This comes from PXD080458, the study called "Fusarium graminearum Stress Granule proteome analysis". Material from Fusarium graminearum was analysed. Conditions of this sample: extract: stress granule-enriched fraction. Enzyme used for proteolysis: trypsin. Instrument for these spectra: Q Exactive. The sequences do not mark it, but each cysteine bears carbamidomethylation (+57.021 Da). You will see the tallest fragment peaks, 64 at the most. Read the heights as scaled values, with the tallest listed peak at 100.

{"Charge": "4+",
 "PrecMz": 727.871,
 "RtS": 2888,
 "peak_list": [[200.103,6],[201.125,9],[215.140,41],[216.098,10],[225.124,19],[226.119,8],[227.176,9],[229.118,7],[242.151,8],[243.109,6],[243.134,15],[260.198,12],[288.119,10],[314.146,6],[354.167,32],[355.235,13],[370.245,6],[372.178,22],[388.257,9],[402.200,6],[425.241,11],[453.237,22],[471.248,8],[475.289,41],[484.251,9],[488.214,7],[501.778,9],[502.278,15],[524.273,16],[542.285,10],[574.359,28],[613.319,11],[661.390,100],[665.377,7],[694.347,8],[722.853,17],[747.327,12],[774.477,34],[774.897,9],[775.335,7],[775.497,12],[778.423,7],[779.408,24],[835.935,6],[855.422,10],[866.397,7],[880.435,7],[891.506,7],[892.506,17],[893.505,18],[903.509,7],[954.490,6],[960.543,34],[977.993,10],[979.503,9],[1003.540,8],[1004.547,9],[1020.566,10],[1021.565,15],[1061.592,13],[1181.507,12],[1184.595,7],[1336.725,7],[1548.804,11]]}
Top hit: EIEVAAQNVYDKPN(+0.98)GAFTGEISVSQLK (high)
Cleavages seen: 18 of 26 | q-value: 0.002 | Source protein: Triosephosphate isomerase (FUG_LOCUS103904, A0A2H3G528) | Location: 57-83 | Neutral mass: 2907.455 Da
Assigned peaks: 200.103: internal-AQ, 201.125: internal-IS, 215.140: a(2), 216.098: internal-SQ, 225.124: b(2)-18, 229.118: internal-EV, 242.151: internal-QL, 243.109: internal-QN, 243.134: b(2), 260.198: y(2), 288.119: internal-TGE, 314.146: internal-AQN, 354.167: b(3)-18, 370.245: y(3)-18, 372.178: b(3), 388.257: y(3), 402.200: internal-SVSQ, 453.237: b(4)-18, 471.248: b(4), 475.289: y(4), 488.214: internal-PN(+0.98)GAF, 524.273: b(5)-18, 542.285: b(5), 574.359: y(5), 613.319: b(6), 661.390: y(6), 774.477: y(7), 774.897: y(15)^2, 855.422: b(8), 903.509: y(8), 954.490: b(9), 960.543: y(9), 977.993: y(18)^2, 1061.592: y(10), 1336.725: y(13), 1548.804: y(15)